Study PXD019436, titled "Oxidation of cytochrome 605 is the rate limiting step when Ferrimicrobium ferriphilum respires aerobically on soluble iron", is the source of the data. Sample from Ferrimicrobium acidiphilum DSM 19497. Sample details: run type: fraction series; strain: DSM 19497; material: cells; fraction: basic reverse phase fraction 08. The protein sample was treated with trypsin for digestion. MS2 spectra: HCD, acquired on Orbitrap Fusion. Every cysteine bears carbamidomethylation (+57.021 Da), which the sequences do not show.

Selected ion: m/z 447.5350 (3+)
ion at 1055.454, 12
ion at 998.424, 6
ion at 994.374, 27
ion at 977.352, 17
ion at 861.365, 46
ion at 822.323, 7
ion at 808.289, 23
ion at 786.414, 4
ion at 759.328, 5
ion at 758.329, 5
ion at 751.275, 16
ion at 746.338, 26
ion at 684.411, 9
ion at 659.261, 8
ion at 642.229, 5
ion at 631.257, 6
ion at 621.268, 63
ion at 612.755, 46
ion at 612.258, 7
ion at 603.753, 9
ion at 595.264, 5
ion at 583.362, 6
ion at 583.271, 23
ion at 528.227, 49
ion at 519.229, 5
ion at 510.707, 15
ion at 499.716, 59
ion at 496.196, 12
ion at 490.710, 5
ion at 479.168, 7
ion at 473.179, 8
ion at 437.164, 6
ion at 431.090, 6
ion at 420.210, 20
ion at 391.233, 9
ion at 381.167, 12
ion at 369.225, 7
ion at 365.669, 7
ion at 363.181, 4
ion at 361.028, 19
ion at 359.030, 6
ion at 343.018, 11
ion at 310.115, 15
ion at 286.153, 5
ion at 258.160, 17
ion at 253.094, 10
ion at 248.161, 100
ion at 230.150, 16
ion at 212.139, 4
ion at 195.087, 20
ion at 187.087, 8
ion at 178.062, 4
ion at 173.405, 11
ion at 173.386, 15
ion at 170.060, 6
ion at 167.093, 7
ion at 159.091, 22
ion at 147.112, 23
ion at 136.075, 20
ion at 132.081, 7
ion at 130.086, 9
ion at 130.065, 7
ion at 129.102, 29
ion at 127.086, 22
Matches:
#1 VWGHDYYGDTK	0.99
Modifications: none; Chemical formula: C62H81N15O19; Monoisotopic mass: 1339.5833 Da; Protein: Sensory transduction protein RegX3 (regX32, A0A0D8FTM8); Residues the ladder does not order: G8-D9
Identified fragments:
- y1-H2O, 129.102
- y1-NH3, 130.086
- Y immonium, 136.075
- y1, 147.112
- W immonium, 159.091
- internal-GH-CO, 167.093
- internal-GH, 195.087
- y2-H2O, 230.150
- y2, 248.161
- internal-HD, 253.094
- a2, 258.160
- b2, 286.153
- internal-GHD, 310.115
- internal-WGH, 381.167
- y4, 420.210
- internal-YGDT, 437.164
- internal-GHDY, 473.179
- y8-H2O++, 490.710
- internal-WGHD, 496.196
- y8++, 499.716
- y9++, 528.227
- y5, 583.271
- b5, 595.264
- y10-H2O++, 612.258
- y10-NH3++, 612.755
- y10++, 621.268
- y6, 746.338
- b6, 758.329
- y7, 861.365
- y8, 998.424
- y9, 1055.454